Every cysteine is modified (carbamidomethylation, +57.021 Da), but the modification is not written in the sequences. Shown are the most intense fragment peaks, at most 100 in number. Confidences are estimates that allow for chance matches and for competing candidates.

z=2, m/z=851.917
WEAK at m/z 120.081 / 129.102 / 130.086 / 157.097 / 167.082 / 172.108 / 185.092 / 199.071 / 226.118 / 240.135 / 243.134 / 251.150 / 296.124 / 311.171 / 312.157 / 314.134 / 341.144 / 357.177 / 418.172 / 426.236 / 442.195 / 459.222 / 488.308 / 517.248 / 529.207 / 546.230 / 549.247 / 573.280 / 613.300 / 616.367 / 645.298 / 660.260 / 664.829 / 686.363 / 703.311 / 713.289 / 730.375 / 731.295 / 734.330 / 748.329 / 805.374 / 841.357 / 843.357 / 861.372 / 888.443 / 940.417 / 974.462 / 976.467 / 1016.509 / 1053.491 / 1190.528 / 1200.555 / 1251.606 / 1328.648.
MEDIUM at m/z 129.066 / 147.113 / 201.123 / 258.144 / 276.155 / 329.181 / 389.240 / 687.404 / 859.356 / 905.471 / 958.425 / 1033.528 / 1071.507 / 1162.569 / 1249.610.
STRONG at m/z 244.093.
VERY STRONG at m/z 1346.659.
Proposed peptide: GADIPSEQW(+31.99)AQVIEK
Match confidence: 0.90
Modified residues: dioxidation on W9
Calculated mass: 1701.8210 Da
Intensity explained: 76%
Bonds covered: 13 of 14
Order taken from the database: G1-A2
Matched peaks: 1346.659 y11, 244.093 b3, 329.181 a4, 1249.610 y10, 129.066 b2, 389.240 y3, 276.155 y2, 258.144 y2-H2O, 1162.569 y9, 1033.528 y8, 905.471 y7, 147.113 y1, 687.404 y6, 488.308 y4, 442.195 internal-PSEQ, 616.367 y5, 357.177 b4, 129.102 y1-H2O, 1328.648 y11-H2O, 185.092 internal-PS, 660.260 internal-PSEQW(+31.99), 296.124 internal-PSE-H2O, 731.295 internal-PSEQW(+31.99)A, 130.086 y1-NH3, 157.097 internal-PS-CO, 314.134 internal-PSE, 888.443 y7-NH3, 1016.509 y8-NH3, 573.280 y9-NH3²⁺, 730.375 y12²⁺, 167.082 internal-PS-H2O, 243.134 internal-IE, 546.230 internal-QW(+31.99)AQ, 418.172 internal-QW(+31.99)A, 664.829 y11-H2O²⁺

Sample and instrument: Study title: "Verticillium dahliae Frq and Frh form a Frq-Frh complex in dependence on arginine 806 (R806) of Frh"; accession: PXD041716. Sampled organism(s): Verticillium dahliae JR2. The study tests whether the clock proteins Frq and Frh of the plant pathogenic fungus Verticillium dahliae form a complex, and whether this depends on arginine 806 of Frh. GFP pull-downs from strains expressing Frh-GFP or Frh(R806H)-GFP were compared with a wild-type control carrying free GFP, in three biological replicates. Conditions of this sample: strain: JR2; material: mycelium; medium: simulated xylem medium; time: 2 days; extract: GFP pull-down eluate. The enzyme used for digestion was trypsin. The mass spectrometer used for acquisition was Q Exactive HF. The software merged each recognised isotope cluster into one peak at charge 1.